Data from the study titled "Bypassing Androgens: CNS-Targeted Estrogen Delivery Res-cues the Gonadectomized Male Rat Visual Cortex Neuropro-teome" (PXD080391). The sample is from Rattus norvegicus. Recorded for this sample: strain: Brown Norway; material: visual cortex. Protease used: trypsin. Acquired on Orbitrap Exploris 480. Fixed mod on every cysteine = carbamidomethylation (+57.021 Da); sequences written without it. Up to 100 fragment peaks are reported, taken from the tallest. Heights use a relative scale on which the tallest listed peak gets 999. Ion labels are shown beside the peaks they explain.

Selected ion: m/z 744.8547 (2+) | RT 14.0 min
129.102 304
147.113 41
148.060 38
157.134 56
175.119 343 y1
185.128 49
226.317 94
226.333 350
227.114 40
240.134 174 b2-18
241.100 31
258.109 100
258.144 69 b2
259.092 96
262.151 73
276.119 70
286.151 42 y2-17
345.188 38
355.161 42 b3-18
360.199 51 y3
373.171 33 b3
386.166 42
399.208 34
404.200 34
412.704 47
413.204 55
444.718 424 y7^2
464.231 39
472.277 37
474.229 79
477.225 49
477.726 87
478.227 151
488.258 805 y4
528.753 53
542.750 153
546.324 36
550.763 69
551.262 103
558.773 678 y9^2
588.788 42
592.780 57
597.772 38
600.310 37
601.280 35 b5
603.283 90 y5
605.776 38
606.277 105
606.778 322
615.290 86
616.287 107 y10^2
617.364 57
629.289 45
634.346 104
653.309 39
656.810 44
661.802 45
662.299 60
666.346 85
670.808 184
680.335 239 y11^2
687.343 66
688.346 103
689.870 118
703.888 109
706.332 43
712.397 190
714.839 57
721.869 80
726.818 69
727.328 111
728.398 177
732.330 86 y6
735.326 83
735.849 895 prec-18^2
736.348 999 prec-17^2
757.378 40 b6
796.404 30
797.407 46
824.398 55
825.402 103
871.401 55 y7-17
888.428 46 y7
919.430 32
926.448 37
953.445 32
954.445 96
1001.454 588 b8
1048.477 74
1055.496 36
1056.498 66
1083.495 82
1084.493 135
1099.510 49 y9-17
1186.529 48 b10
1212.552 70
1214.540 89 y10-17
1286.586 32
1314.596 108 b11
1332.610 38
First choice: EKDLDREDQGQR [99%]
Modified residues: none; Chemical formula: C58H97N21O25; Error: -1.1 ppm
Looks chimeric with: SRTPSASHEEQQE, 2+, precursor 743.33. Ions: y1 148.060, y2 276.119, b3 345.188, b6 600.310, b7 687.343, b8 824.398, b9 953.445